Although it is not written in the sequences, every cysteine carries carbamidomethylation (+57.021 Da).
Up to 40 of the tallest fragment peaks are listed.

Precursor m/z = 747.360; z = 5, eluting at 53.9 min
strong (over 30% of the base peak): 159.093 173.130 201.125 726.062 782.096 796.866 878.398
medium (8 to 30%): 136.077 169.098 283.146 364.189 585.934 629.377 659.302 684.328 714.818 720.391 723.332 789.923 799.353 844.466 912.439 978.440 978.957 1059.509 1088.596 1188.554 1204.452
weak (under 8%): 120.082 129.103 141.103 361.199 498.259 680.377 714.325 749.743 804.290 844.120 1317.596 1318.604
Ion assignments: y6 (680.377), y14++ (789.923), y19++ (1088.596), y19+++ (726.062), y20+++ +A (749.743), y21+++ +P (782.096), y22+++ +W (844.120), y1-H2O (129.103), imm Y (136.077), imm W (159.093)
Ranked matches: {"QSDWNGDLDGDWPAPMLQKPPYQDGLKPEGIHK": "60%"}
Measured neutral mass: 3731.764 Da

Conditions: Sample origin: Homo sapiens. Digest: trypsin. Tandem mass spectra were obtained by HCD.